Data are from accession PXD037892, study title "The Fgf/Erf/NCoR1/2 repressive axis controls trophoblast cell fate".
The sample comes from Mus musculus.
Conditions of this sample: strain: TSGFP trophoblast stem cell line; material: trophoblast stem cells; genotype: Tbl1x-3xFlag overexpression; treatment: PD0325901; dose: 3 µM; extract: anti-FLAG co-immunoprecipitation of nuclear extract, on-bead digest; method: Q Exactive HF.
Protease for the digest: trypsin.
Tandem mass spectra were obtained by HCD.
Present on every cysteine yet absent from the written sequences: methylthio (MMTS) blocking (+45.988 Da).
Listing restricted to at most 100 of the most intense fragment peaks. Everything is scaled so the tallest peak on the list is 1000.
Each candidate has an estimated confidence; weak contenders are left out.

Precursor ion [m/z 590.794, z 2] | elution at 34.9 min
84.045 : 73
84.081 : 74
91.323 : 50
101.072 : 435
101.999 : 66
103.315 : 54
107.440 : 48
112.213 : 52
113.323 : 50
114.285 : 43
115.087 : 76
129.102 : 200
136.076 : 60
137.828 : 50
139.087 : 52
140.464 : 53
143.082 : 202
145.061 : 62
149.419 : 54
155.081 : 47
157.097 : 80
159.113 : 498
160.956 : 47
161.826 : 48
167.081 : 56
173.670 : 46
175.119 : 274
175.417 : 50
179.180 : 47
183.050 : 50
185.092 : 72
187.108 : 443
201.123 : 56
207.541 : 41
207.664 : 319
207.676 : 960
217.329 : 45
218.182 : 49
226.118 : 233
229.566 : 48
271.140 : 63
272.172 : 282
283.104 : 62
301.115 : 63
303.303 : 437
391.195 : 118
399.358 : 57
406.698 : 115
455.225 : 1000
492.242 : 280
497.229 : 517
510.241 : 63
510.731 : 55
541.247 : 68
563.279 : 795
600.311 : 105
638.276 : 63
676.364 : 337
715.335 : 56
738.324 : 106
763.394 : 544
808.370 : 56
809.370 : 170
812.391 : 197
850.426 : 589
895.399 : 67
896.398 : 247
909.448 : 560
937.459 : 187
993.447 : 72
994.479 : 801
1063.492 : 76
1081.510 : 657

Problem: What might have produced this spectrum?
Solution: VSGSSSLATSER
Confidence in the match: very strong, 99%
Alternatives: none

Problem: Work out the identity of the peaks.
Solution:
84.05 imm E-H2O
145.06 SG internal
159.11 a2
175.12 y1
187.11 b2
201.12 SL internal
226.12 b3-H2O
391.20 y3
492.24 y4
563.28 y5
676.36 y6
763.39 y7
850.43 y8
937.46 y9
994.48 y10
1063.49 y11-H2O
1081.51 y11

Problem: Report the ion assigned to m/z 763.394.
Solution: It is y7 at m/z 763.394: the last 7 residues (SLATSER), charge 1+.

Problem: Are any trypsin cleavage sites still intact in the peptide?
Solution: No missed cleavages.

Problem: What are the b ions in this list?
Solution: b2.

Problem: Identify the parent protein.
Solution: mRNA decay activator protein ZFP36L3 (Zfp36l3, Q5ISE2), residues 111 to 122.